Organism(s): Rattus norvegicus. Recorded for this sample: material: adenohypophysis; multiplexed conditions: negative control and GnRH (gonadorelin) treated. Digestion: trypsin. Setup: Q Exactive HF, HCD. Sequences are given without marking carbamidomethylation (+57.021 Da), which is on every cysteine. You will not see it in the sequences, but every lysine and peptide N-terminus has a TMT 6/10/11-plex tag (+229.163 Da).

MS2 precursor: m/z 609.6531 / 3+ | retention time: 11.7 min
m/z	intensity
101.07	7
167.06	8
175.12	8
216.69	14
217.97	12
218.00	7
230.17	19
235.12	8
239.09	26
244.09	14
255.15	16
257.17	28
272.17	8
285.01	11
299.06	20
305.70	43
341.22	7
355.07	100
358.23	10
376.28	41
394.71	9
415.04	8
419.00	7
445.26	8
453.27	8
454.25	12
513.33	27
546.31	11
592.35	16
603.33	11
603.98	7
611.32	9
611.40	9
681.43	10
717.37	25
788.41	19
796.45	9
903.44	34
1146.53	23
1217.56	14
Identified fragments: y1 +K 376.28, y2 +H 513.33, y2^2+ 257.17, y3^2+ +P 305.70, y4 +A 681.43, y4^2+ 341.22, y5 +D 796.45, b1 +Q 358.23, b2 +S 445.26, b3 +T 546.31, b4 +G 603.33, b5 +N 717.37, b6 +A 788.41, b7 +D 903.44, b9 +QD 1146.53, b10 +A 1217.56, y6-17^2+ 454.25, prec-17^3+ 603.98, internal PH 235.12, internal DQ 244.09, imm. Q 101.07, cleaved tag 230.17
Interpretation: QSTGNADQDAPHK
Assignment confidence: firm, 99%
Close rivals: none
Molecular formula: C70[13C]8H125N21[15N]2O27
Organism: Rattus norvegicus
Neutral mass: 1825.937 Da
Residues the ladder does not order: none